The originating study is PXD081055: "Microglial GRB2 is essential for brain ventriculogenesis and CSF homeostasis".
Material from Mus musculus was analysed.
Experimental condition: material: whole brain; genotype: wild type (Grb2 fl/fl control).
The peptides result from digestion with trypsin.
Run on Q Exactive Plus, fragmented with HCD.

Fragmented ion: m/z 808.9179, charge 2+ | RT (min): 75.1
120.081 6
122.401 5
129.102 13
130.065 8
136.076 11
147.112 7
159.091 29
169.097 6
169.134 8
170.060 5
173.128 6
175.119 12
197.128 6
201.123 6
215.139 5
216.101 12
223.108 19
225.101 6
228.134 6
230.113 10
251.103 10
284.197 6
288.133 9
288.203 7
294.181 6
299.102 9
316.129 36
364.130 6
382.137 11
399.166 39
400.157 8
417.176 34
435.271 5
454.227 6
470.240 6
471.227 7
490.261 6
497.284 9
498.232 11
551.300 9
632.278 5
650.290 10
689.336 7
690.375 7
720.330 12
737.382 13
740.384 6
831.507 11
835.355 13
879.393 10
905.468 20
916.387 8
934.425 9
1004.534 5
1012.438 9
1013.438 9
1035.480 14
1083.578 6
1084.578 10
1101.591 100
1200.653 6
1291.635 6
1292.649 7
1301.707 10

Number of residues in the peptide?
14 amino acid residues.

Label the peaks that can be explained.
1101.591,y10
399.166,b3-H2O
316.129,b2
417.176,b3
159.091,imm W
905.468,y8
129.102,y1-H2O
498.232,b4-H2O
230.113,QT internal
1301.707,y12
288.133,a2
551.300,y10++
169.134,VP-CO internal
147.112,y1
690.375,y6
173.128,TV-CO internal
1200.653,y11
197.128,VP internal
1083.578,y10-H2O
201.123,TV internal
490.261,y4
1004.534,y9

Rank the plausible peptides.
1. WETVPVSQSLQTNK (very high)

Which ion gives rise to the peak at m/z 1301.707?
That's y12 at m/z 1301.707, in other words the last 12 residues (TVPVSQSLQTNK), charge 1+.

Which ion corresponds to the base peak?
The peak at m/z 1101.591 is y10: the last 10 residues (PVSQSLQTNK), charge 1+.

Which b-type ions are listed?
b2 and b3.

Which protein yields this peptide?
Vacuolar protein-sorting-associated protein 36 (Vps36, Q91XD6), residues 131 to 144.